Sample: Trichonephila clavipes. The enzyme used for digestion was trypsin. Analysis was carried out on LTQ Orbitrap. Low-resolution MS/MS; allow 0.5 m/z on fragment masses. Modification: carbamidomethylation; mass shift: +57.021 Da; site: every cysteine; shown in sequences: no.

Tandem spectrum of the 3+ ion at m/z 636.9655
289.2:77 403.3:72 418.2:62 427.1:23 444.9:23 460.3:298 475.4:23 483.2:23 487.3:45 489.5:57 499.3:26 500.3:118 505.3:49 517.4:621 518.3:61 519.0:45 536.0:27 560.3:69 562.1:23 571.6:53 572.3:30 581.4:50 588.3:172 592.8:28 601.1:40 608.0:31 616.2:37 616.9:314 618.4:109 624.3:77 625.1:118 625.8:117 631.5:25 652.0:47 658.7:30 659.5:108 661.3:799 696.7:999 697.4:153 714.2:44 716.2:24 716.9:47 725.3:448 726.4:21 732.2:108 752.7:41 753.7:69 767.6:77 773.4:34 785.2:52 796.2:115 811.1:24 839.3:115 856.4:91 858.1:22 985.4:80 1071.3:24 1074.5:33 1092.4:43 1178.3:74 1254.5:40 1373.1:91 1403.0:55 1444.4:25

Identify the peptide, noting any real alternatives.
FGSGGIGGDTATASAAAGGNGGR
Assignment confidence: very high, 99%

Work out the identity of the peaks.
289.2 [y3], 403.3 [y4], 444.9 [y11^2], 460.3 [y5], 500.3 [y6-NH3], 517.4 [y6], 518.3 [y6 isotope], 588.3 [y7], 616.9 [b15-H2O^2], 625.8 [b15^2], 659.5 [y8], 661.3 [b16^2], 696.7 [b17^2], 725.3 [b18^2], 752.7 [y18^2], 811.1 [b20^2], 839.3 [b21^2]